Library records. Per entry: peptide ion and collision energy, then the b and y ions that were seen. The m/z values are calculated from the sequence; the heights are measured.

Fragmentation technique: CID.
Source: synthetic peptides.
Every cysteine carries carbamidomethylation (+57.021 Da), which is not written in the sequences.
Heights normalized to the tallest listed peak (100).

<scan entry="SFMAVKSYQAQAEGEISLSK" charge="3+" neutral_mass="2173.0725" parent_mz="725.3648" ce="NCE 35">
<mass_to_charge>217.634 234.145 235.108 274.176 347.229 366.148 367.208 376.194 434.261 437.185 457.726 467.248 521.755 531.277 536.254 547.345 557.273 566.796 621.303 630.825 656.821 664.349 676.388 712.357 721.343 733.409 749.853 751.381 755.873 814.375 819.920 862.452 869.455 870.917 904.973 914.433 914.444 933.489 970.493 970.975 1014.491 1042.503 1061.547 1113.540 1132.584 1241.598 1260.643 1441.678 1498.699 1510.738 1827.858</mass_to_charge>
<y>1 7 8 15 7 14 7 5 25 15 6 14 10 8 18 14 27 22 35 18 91 23 31 13 1 67 11 11 10 17 31 100 30 67 40 50 50 67 72 72 36 26 16 15 12 8 2 1 1 1 1</y>
<label>"y(4)(2+)" "y(2)" "b(2)" "y(5)(2+)" "y(3)" "b(3)" "y(7)(2+)" "b(7)(2+)" "y(4)" "b(4)" "b(8)(2+)" "y(9)(2+)" "b(9)(2+)" "y(10)(2+)" "b(5)" "y(5)" "b(10)(2+)" "y(11)(2+)" "b(11)(2+)" "y(12)(2+)" "b(12)(2+)" "b(6)" "y(6)" "y(13)(2+)" "b(13)(2+)" "y(7)" "b(14)(2+)" "b(7)" "y(14)(2+)" "b(15)(2+)" "y(15)(2+)" "y(8)" "y(16)(2+)" "b(16)(2+)" "y(17)(2+)" "b(17)(2+)" "b(8)" "y(9)" "y(18)(2+)" "b(18)(2+)" "b(19)(2+)" "b(9)" "y(10)" "b(10)" "y(11)" "b(11)" "y(12)" "b(13)" "b(14)" "y(14)" "b(17)"</label>
</scan>

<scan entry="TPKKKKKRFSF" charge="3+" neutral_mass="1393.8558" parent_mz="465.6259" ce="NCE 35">
<mass_to_charge>166.086 199.108 228.152 292.200 327.203 356.247 400.187 406.742 420.295 455.298 470.790 498.345 534.837 556.288 583.393 598.885 615.396 647.411 684.383 711.488 812.478 940.573</mass_to_charge>
<y>6 15 1 3 5 16 4 28 16 13 7 1 26 10 10 100 3 41 19 3 5 8</y>
<label>"y(1)" "b(2)" "b(4)(2+)" "b(5)(2+)" "b(3)" "b(6)(2+)" "y(3)" "y(6)(2+)" "b(7)(2+)" "b(4)" "y(7)(2+)" "b(8)(2+)" "y(8)(2+)" "y(4)" "b(5)" "y(9)(2+)" "b(10)(2+)" "y(10)(2+)" "y(5)" "b(6)" "y(6)" "y(7)"</label>
</scan>

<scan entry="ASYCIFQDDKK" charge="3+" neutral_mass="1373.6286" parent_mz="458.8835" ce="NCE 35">
<mass_to_charge>138.108 147.113 159.076 195.621 253.134 275.208 317.164 322.140 390.698 447.240 482.170 505.262 527.255 595.254 608.787 614.769 633.320 652.303 742.323 780.389 870.381 893.473 1053.503 1100.435</mass_to_charge>
<y>1 1 4 1 1 3 1 1 2 4 1 1 13 2 100 1 1 19 1 1 1 1 1 1</y>
<label>"y(2)(2+)" "y(1)" "b(2)" "y(3)(2+)" "y(4)(2+)" "y(2)" "y(5)(2+)" "b(3)" "y(6)(2+)" "y(7)(2+)" "b(4)" "y(4)" "y(8)(2+)" "b(5)" "y(9)(2+)" "b(10)(2+)" "y(5)" "y(10)(2+)" "b(6)" "y(6)" "b(7)" "y(7)" "y(8)" "b(9)"</label>
</scan>

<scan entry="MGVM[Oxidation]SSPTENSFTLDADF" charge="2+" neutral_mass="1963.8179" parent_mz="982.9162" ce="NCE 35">
<mass_to_charge>281.113 288.138 352.150 435.173 467.177 522.205 580.261 609.237 681.309 706.290 807.338 828.377 915.409 936.380 1029.452 1050.423 1137.455 1158.495 1259.543 1284.524 1356.595 1385.571 1443.627 1498.655 1530.659 1613.682 1677.695 1684.719</mass_to_charge>
<y>3 1 6 5 29 8 17 38 42 4 44 19 27 81 50 25 30 15 4 94 80 34 11 100 6 25 4 16</y>
<label>"y(2)" "b(3)" "y(3)" "b(4)" "y(4)" "b(5)" "y(5)" "b(6)" "y(6)" "b(7)" "b(8)" "y(7)" "y(8)" "b(9)" "y(9)" "b(10)" "b(11)" "y(10)" "y(11)" "b(12)" "y(12)" "b(13)" "y(13)" "b(14)" "y(14)" "b(15)" "y(15)" "b(16)"</label>
</scan>

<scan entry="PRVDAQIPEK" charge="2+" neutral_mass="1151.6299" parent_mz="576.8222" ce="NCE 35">
<mass_to_charge>254.161 270.150 276.155 334.180 343.198 353.230 373.208 390.722 400.711 439.248 450.245 468.257 486.292 503.769 528.296 539.294 614.351 667.352 685.388 780.436 800.415 877.489 899.483 1006.532 1055.584</mass_to_charge>
<y>2 1 3 1 1 1 64 2 1 1 1 17 5 2 2 5 1 18 14 100 2 1 4 14 1</y>
<label>"b(2)" "b(5)(2+)" "y(2)" "b(6)(2+)" "y(6)(2+)" "b(3)" "y(3)" "b(7)(2+)" "y(7)(2+)" "b(8)(2+)" "y(8)(2+)" "b(4)" "y(4)" "b(9)(2+)" "y(9)(2+)" "b(5)" "y(5)" "b(6)" "y(6)" "b(7)" "y(7)" "b(8)" "y(8)" "b(9)" "y(9)"</label>
</scan>

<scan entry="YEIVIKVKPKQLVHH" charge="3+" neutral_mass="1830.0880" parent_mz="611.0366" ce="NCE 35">
<mass_to_charge>253.148 293.113 293.136 317.177 381.224 392.204 406.197 429.751 487.308 493.798 505.266 505.288 535.834 543.333 599.882 618.350 633.347 663.911 663.922 713.456 720.453 746.445 761.442 769.987 769.998 834.520 838.517 845.513 858.494 973.608 986.589 1070.661 1085.658 1198.756 1213.753 1326.814 1326.837 1439.898 1538.967 1538.989</mass_to_charge>
<y>1 27 27 1 1 2 12 8 1 6 12 12 1 12 6 2 3 48 48 56 2 1 6 93 93 12 100 6 11 3 2 1 1 1 1 1 1 1 1 1</y>
<label>"y(4)(2+)" "b(2)" "y(2)" "y(5)(2+)" "y(6)(2+)" "y(3)" "b(3)" "y(7)(2+)" "b(8)(2+)" "y(8)(2+)" "b(4)" "y(4)" "b(9)(2+)" "y(9)(2+)" "b(10)(2+)" "b(5)" "y(5)" "b(11)(2+)" "y(11)(2+)" "y(12)(2+)" "b(12)(2+)" "b(6)" "y(6)" "b(13)(2+)" "y(13)(2+)" "y(14)(2+)" "b(14)(2+)" "b(7)" "y(7)" "b(8)" "y(8)" "b(9)" "y(9)" "b(10)" "y(10)" "b(11)" "y(11)" "b(12)" "b(13)" "y(13)"</label>
</scan>

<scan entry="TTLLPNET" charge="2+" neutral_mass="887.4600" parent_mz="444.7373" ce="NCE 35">
<mass_to_charge>120.066 203.103 249.108 316.187 363.151 429.271 460.204 526.324 573.288 640.366 686.372 769.409 787.420</mass_to_charge>
<y>1 38 1 14 4 100 61 4 11 3 16 10 1</y>
<label>"y(1)" "b(2)" "y(2)" "b(3)" "y(3)" "b(4)" "y(4)" "b(5)" "y(5)" "b(6)" "y(6)" "b(7)" "y(7)"</label>
</scan>

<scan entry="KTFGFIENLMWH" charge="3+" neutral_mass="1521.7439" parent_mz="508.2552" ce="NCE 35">
<mass_to_charge>156.077 189.113 230.150 237.102 291.158 293.644 342.156 347.700 350.665 377.218 412.221 415.187 434.240 471.729 473.197 525.785 545.263 573.774 581.308 586.281 591.305 647.308 684.344 694.392 697.832 700.324 823.435 829.366 937.478 942.450 1050.562 1181.602</mass_to_charge>
<y>7 1 2 2 1 6 37 35 17 5 28 14 6 32 100 34 4 2 58 23 13 7 18 37 6 39 12 14 8 2 1 1</y>
<label>"y(1)" "b(3)(2+)" "b(2)" "y(3)(2+)" "b(5)(2+)" "y(4)(2+)" "y(2)" "b(6)(2+)" "y(5)(2+)" "b(3)" "b(7)(2+)" "y(6)(2+)" "b(4)" "y(7)(2+)" "y(3)" "b(9)(2+)" "y(8)(2+)" "y(9)(2+)" "b(5)" "y(4)" "b(10)(2+)" "y(10)(2+)" "b(11)(2+)" "b(6)" "y(11)(2+)" "y(5)" "b(7)" "y(6)" "b(8)" "y(7)" "b(9)" "b(10)"</label>
</scan>

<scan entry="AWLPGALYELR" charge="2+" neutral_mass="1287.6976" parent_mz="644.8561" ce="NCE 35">
<mass_to_charge>258.124 288.203 347.200 371.208 411.229 417.246 459.756 468.261 516.298 525.282 580.309 596.319 609.338 693.393 709.403 764.430 821.452 872.466 918.504 1001.509 1031.588 1114.593 1217.668</mass_to_charge>
<y>32 3 1 25 1 4 25 2 16 2 8 8 11 4 5 4 3 3 100 2 8 8 1</y>
<label>"b(2)" "y(2)" "y(5)(2+)" "b(3)" "y(7)(2+)" "y(3)" "y(8)(2+)" "b(4)" "y(9)(2+)" "b(5)" "y(4)" "b(6)" "y(10)(2+)" "y(5)" "b(7)" "y(6)" "y(7)" "b(8)" "y(8)" "b(9)" "y(9)" "b(10)" "y(10)"</label>
</scan>

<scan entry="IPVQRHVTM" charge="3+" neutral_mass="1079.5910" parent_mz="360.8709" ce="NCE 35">
<mass_to_charge>150.058 211.144 244.120 251.106 310.213 322.171 350.174 366.219 386.200 415.753 435.734 438.271 466.277 484.261 487.233 594.372 643.334 731.431 771.393 870.461</mass_to_charge>
<y>3 2 1 3 1 1 1 1 1 4 12 1 13 100 1 1 1 1 1 1</y>
<label>"y(1)" "b(2)" "y(4)(2+)" "y(2)" "b(3)" "y(5)(2+)" "y(3)" "b(6)(2+)" "y(6)(2+)" "b(7)(2+)" "y(7)(2+)" "b(4)" "b(8)(2+)" "y(8)(2+)" "y(4)" "b(5)" "y(5)" "b(6)" "y(6)" "y(7)"</label>
</scan>

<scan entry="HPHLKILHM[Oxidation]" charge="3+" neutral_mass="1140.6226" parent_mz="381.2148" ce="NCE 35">
<mass_to_charge>118.063 152.060 166.053 186.593 235.119 243.135 265.144 303.112 307.182 329.191 363.724 372.178 385.733 416.196 420.266 454.263 485.262 488.796 502.789 529.280 613.357 657.375 726.441 770.459 839.525 907.518</mass_to_charge>
<y>1 1 54 1 60 3 7 14 23 10 24 77 1 14 16 30 10 27 100 29 7 7 1 5 3 1</y>
<label>"b(2)(2+)" "y(2)(2+)" "y(1)" "b(3)(2+)" "b(2)" "b(4)(2+)" "y(4)(2+)" "y(2)" "b(5)(2+)" "y(5)(2+)" "b(6)(2+)" "b(3)" "y(6)(2+)" "y(3)" "b(7)(2+)" "y(7)(2+)" "b(4)" "b(8)(2+)" "y(8)(2+)" "y(4)" "b(5)" "y(5)" "b(6)" "y(6)" "b(7)" "y(7)"</label>
</scan>